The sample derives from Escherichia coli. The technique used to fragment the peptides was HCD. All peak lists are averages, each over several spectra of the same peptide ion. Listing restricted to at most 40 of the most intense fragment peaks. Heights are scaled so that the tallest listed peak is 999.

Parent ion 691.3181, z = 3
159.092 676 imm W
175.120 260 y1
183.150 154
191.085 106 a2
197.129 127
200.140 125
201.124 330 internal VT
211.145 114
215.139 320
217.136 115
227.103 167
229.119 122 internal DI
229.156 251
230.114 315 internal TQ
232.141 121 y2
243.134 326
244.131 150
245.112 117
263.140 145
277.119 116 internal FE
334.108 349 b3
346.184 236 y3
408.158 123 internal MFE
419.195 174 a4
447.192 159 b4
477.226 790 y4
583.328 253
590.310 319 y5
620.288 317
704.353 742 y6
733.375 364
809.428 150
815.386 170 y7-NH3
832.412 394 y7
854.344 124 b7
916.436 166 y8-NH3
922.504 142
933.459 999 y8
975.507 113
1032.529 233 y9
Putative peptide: MSDIMFEWVTQNIMNGR [0.99]
Molecular formula: C89H138N24O27S3; Calculated monoisotopic mass: 2070.9325 Da; Matched intensity: 67%; Backbone bonds with an ion: 12 of 16; Organism: Escherichia coli; Residues whose order the peaks leave open: M1-D3, M5-E7